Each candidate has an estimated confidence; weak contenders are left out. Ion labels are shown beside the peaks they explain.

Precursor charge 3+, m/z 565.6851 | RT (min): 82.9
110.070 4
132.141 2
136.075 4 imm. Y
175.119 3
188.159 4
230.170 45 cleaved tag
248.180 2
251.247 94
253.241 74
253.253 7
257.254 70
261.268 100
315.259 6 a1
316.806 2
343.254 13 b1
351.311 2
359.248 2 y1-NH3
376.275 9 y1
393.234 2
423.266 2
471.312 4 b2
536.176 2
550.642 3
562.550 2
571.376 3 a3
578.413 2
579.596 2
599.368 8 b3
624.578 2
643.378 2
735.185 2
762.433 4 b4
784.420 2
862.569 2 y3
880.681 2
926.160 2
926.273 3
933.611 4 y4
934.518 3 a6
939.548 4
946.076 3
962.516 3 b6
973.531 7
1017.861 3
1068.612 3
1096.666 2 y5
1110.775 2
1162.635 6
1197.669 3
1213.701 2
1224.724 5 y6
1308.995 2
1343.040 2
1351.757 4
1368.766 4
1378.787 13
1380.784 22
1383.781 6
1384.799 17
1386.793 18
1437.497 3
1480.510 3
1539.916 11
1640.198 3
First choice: [TMT6plex]-LQQYAEK[TMT6plex]K[TMT6plex]
Est. probability: 0.90
Other contenders: none
Mods: a TMT 6/10/11-plex tag on the N-terminus, a TMT 6/10/11-plex tag on K7 and a TMT 6/10/11-plex tag on K8; Elemental formula: C69[13C]12H134N15[15N]3O20; Theoretical neutral mass: 1694.0335 Da; Share of listed intensity explained: 18%; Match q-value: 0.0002; Precursor neutral mass: 1694.033 Da

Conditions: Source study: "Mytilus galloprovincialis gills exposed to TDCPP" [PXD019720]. Origin (species): Mytilus galloprovincialis. Recorded for this sample: run type: fraction series; material: gills; mixed conditions: control, solvent control (acetone) and TDCPP 10 µg/L at 7 and 28 days; extract: high pH reversed-phase peptide fraction; fraction: fraction 6. Digestion: trypsin. The instrument used was LTQ Orbitrap Elite.